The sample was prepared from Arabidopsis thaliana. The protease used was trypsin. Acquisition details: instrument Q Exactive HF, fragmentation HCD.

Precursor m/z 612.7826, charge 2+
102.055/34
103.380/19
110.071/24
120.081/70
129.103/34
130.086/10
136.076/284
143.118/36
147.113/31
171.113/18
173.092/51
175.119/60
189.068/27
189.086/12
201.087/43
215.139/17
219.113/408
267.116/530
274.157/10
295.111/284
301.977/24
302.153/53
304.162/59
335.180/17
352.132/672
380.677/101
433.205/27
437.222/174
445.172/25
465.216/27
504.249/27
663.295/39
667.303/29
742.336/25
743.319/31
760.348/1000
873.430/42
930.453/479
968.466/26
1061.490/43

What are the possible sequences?
YMGLPTEEER (99%)

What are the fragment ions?
760.348 y6
352.132 b3
267.116 a2
930.453 y8
136.076 imm. Y
295.111 b2
437.222 y7(2+)
380.677 y6(2+)
175.119 y1
304.162 y2
302.153 internal-MGL
1061.490 y9
873.430 y7
663.295 y5
143.118 internal-GL-CO
102.055 imm. E
743.319 y6-NH3
433.205 y3
465.216 b4
189.068 internal-MG
742.336 y6-H2O
171.113 internal-GL

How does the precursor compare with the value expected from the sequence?
Since the calculated m/z is 612.7819, the error works out to +1.1 ppm.

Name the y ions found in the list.
y1, y2, y3, y5, y6, y7, y8 and y9.

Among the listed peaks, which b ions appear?
b2, b3 and b4.